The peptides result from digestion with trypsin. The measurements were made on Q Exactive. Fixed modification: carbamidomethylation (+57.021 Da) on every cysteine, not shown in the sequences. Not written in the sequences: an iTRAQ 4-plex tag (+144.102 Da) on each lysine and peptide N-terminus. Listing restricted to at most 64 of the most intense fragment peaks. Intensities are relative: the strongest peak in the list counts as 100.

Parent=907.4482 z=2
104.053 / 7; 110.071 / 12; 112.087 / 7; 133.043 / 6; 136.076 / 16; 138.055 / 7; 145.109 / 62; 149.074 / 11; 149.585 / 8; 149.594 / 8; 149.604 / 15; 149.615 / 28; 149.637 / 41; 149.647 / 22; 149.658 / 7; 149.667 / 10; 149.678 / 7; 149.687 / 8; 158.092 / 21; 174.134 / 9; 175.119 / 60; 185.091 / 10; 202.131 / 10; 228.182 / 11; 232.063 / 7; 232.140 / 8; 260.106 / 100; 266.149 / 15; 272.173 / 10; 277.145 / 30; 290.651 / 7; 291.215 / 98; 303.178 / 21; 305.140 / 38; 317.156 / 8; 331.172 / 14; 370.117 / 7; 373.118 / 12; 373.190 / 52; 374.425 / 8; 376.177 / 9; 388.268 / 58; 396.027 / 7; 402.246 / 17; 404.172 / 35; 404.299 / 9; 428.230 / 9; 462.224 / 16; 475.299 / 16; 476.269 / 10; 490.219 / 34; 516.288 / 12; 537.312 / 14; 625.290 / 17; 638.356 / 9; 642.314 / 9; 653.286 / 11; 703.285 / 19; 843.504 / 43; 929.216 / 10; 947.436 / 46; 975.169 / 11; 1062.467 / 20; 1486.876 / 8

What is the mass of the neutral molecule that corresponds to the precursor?
That works out to 1812.882 Da: (m/z − 1.00728) × 2.

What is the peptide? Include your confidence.
GEPCDSLTTAYSPK (99%)

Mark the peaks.
  291.215 y1
  388.268 y2
  475.299 y3
  638.356 y4
  202.131 b1
  331.172 b2
  428.230 b3
  703.285 b5
  174.134 a1
  303.178 a2
  373.118 PCD internal
  133.043 imm. C(cam)
  136.076 imm. Y
  145.109 tag ion

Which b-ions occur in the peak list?
b1, b2, b3 and b5.

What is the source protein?
Coiled-coil domain-containing protein 116 (Ccdc116, Q80X53), residues 369 to 382.

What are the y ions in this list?
y1, y2, y3 and y4.

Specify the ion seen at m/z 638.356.
At m/z 638.356: y4, corresponding to the last 4 residues (YSPK), charge 1+.